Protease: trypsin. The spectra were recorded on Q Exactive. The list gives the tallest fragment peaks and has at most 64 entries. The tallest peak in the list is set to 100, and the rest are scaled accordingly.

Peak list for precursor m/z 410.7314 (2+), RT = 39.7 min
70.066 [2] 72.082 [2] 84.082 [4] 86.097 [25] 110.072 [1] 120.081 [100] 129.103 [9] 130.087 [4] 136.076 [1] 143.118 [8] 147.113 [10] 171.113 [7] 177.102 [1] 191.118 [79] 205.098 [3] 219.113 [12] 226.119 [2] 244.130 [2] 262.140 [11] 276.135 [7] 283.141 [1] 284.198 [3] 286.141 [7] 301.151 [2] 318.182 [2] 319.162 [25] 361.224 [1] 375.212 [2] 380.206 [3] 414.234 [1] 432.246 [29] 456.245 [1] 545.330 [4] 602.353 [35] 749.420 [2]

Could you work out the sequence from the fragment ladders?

A neutral mass of 819.448 Da follows from the precursor at m/z 410.7314 with charge 2+.

The y series is read from the C-terminus and starts from water plus a proton (19.018):
y1 147.113: +128.095 = K
y2 262.140: +115.027 = D
y3 319.162: +57.022 = G
y4 432.246: +113.084 = L/I
y5 545.330: +113.084 = L/I
y6 602.353: +57.023 = G
y7 749.420: +147.067 = F
Last y ion to MH+: 71.04 = A

Series: b; read from: N-terminus; start: a proton (1.007):
b2 219.113: +218.106 = perhaps A + F (order unknown)
b3 276.135: +57.022 = G

Calculated mass 819.449 Da; matched peptide AFGILGDK. These steps cannot tell L from I.

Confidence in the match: secure, 99%
Peak identities:
imm F 120.081
a2 191.118
y6 602.353
y4 432.246
y3 319.162
imm L/I 86.097
b2 219.113
y2 262.140
y1 147.113
y1-H2O 129.103
internal-GI-CO 143.118
b3 276.135
internal-GI 171.113
internal-LGD 286.141
y5 545.330
imm K-NH3 84.082
y1-NH3 130.087
internal-FG 205.098
internal-GIL 284.198
y7 749.420
internal-FGI 318.182
y7++ 375.212
y2-H2O 244.130
y3-H2O 301.151
y4-H2O 414.234
internal-FG-CO 177.102